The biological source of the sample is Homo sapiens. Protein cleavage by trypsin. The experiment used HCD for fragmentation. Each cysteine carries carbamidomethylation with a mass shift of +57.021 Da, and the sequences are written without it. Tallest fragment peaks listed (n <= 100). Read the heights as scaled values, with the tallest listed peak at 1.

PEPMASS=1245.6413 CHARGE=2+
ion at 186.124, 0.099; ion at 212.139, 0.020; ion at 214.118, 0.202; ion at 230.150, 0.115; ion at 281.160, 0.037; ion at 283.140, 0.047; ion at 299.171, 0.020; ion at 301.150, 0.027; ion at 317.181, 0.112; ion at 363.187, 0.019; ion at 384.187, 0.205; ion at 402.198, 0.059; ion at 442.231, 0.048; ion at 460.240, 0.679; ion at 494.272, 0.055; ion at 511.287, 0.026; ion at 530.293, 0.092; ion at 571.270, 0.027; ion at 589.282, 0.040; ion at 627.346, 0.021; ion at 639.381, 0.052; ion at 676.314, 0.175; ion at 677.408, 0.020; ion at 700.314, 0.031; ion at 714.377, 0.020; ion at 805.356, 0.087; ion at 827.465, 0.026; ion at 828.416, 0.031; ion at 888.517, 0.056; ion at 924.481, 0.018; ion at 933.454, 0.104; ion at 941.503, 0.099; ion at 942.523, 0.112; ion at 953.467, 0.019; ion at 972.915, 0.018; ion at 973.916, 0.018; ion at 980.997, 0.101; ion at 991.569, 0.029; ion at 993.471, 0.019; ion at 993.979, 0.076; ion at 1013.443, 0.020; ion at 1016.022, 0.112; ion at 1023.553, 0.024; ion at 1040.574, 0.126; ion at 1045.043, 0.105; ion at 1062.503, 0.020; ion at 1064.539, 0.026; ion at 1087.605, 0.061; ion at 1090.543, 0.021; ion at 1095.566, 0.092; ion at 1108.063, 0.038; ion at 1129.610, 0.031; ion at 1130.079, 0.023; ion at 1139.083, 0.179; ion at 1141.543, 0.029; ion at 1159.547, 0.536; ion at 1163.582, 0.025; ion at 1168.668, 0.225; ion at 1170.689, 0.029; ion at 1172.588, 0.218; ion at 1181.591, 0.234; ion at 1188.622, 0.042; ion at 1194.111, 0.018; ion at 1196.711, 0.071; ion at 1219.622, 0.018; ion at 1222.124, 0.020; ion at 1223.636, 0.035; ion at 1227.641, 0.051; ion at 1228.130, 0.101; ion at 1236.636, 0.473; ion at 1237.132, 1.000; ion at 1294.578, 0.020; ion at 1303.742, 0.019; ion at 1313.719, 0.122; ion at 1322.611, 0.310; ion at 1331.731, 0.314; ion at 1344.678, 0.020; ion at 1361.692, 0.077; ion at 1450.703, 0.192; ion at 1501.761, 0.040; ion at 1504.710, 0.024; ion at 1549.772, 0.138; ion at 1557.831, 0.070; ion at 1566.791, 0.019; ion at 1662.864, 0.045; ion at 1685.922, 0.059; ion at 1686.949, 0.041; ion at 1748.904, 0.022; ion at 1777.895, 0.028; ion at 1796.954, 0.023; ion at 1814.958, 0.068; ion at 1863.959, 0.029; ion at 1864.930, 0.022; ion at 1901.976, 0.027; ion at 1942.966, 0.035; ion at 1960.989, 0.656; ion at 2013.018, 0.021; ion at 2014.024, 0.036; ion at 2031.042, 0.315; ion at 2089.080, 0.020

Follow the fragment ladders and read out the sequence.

Since the precursor at m/z 1245.6413 has charge 2+, its neutral mass is 2489.268 Da.

Here is the y series, read from the C-terminus and starting from water plus a proton (19.018):
y 363.187: +344.169 = a gap, not read here
y 460.240: +97.053 = P
y 589.282: +129.042 = E
y 676.314: +87.032 = S
y 805.356: +129.042 = E
y 933.454: +128.098 = K
y 1062.503: +129.049 = E
y 1159.547: +97.044 = P
y 1322.611: +163.064 = Y
y 1450.703: +128.092 = K
y 1549.772: +99.069 = V
y 1662.864: +113.092 = L/I
y 1960.989: +298.125 = a gap, not read here
y 2089.080: +128.091 = K
Remainder from the last y ion to MH+: 401.20 = a gap, not read here

In the b series, reading runs from the N-terminus and begins at a proton (1.007):
b2 214.118: +213.111 = a gap consistent with G + R, or N + V
b3 301.150: +87.032 = S
b4 402.198: +101.048 = T
b5 530.293: +128.095 = K
b6 627.346: +97.053 = P
b7 714.377: +87.031 = S
b8 828.416: +114.039 = N
b9 941.503: +113.087 = L/I
b10 1040.574: +99.071 = V
b11 1168.668: +128.094 = K
b12 1331.731: +163.063 = Y
b14 1557.831: +226.100 = a gap consistent with E + P
b15 1685.922: +128.091 = K
b16 1814.958: +129.036 = E
b18 2031.042: +216.084 = a gap consistent with D + T, or E + S

Sequence with mass gaps: (213.111 Da)STKPSNLVKYPEKESEP(344.169 Da). L stands for leucine or isoleucine, which have the same mass.

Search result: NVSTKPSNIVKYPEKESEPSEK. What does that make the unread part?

213.111 = NV (calculated 213.111)
344.169 = SEK (calculated 344.170)
Total: 2489.265 Da calculated, 2489.268 Da from the precursor.

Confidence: near certain, 99%
Annotation: parent-NH3^2 1237.132 | y4 460.240 | y17 1960.989 | y10 1159.547 | parent-H2O^2 1236.636 | b18 2031.042 | b12 1331.731 | y11 1322.611 | b11 1168.668 | b21^2 1172.588 | b4-H2O 384.187 | b2 214.118 | y12 1450.703 | y20^2 1139.083 | y6 676.314 | y13 1549.772 | b10 1040.574 | b12-H2O 1313.719 | TK internal 230.150 | STK internal 317.181 | b18^2 1016.022 | y18^2 1045.043 | y8 933.454 | y17^2 980.997 | a2 186.124 | b9 941.503 | y19^2 1095.566 | b5 530.293 | y7 805.356 | b14 1557.831 | b16 1814.958 | b15 1685.922 | b4 402.198 | PSNIVK internal 639.381 | y4-H2O 442.231 | b3-H2O 283.140 | y14 1662.864 | y21^2 1188.622 | y5 589.282 | b20^2 1108.063 | b18-NH3 2014.024 | y17-H2O 1942.966 | b8 828.416 | PEKESE internal 700.314 | y10-H2O 1141.543 | y5-H2O 571.270 | b3 301.150 | PSNIV internal 511.287 | b19^2 1064.539 | b21-H2O^2 1163.582 | b10-NH3 1023.553 | y20-H2O^2 1130.079 | b16-H2O 1796.954 | b18-H2O 2013.018 | b6 627.346 | b7 714.377 | y18 2089.080 | STK-H2O internal 299.171 | TK-H2O internal 212.139 | y9 1062.503 | a12 1303.742 | y3 363.187 | b9-NH3 924.481